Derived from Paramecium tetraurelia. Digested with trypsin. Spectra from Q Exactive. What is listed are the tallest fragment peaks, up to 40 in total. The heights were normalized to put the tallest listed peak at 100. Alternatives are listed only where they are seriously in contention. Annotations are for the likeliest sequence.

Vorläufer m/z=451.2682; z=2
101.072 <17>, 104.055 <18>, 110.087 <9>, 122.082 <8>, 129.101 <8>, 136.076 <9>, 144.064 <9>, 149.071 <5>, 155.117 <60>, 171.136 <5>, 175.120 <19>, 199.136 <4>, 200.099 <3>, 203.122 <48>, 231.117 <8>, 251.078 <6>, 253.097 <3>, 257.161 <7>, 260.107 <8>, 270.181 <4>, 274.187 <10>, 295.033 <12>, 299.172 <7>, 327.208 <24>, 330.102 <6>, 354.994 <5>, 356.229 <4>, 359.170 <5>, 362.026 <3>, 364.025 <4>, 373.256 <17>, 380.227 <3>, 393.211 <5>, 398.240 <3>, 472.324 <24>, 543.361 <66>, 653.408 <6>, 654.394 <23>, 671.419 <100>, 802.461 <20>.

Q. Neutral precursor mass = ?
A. M = (m/z − 1.00728) × 2 = 900.522 Da.

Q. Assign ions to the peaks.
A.
175.120	y1
274.187	y2
373.256	y3
472.324	y4
543.361	y5
671.419	y6
802.461	y7
231.117	b2
257.161	y2-NH3
356.229	y3-NH3
654.394	y6-NH3
203.122	a2
260.107	int MQ
270.181	int AVV
299.172	int QAV
398.240	int QAVV
101.072	imm(Q)
104.055	imm(M)

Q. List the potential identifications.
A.
  VMQAVVVR: very high, 99%

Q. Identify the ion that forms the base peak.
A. m/z 671.419 is labelled y6, which refers to the last 6 residues (QAVVVR), charge 1+.